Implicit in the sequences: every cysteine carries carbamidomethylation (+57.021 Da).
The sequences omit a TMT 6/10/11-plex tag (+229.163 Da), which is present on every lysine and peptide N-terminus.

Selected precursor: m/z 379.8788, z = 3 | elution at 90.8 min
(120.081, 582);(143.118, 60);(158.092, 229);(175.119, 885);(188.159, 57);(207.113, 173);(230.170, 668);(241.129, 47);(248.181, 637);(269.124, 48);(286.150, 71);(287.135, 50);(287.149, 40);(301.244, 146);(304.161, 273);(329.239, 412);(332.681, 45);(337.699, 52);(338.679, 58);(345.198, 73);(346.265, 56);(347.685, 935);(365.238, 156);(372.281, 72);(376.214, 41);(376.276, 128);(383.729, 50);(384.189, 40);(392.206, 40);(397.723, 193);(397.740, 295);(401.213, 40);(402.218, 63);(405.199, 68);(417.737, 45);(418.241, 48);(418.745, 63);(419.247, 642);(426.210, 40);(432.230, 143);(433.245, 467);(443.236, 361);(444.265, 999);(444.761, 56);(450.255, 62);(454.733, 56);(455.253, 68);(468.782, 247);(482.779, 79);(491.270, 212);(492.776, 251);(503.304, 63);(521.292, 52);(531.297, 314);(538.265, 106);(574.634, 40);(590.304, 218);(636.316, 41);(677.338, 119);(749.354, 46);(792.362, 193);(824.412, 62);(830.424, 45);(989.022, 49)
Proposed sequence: VDSFRER
ID confidence: strong
Mass error: +0.4 ppm
Share of listed intensity explained: 56%
Cleavages seen: 5 of 6
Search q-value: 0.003
Protein match: Proteasome activator complex subunit 3 (PSME3, P61289)
Protein positions: 15-21
Order taken from the database: F4-R5
Ion assignments: 120.081 immonium F, 158.092 y1-NH3+, 175.119 y1+, 230.170 intact tag, 286.150 y2-H2O+, 287.135 y2-NH3+, 301.244 a1+, 304.161 y2+, 329.239 b1+, 338.679 y5-H2O++, 347.685 y5++, 405.199 y6++, 417.737 b5++, 418.241 b5++ iso1, 443.236 y3-NH3+, 444.265 b2+, 503.304 a3+, 531.297 b3+, 590.304 y4-NH3+, 677.338 y5-NH3+, 792.362 y6-NH3+

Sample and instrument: Taxon: Homo sapiens. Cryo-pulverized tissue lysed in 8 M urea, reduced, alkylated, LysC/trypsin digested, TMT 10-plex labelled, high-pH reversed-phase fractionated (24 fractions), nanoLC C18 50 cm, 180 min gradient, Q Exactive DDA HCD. Recorded for this sample: material: lung tissue; clinical group: never-smoker lung adenocarcinoma without EGFR or ALK alteration; extract: tryptic peptides, high-pH reversed-phase fraction, global proteome; fraction: 11. Protein digestion was performed with trypsin. MS instrument: Q Exactive | fragmentation: HCD.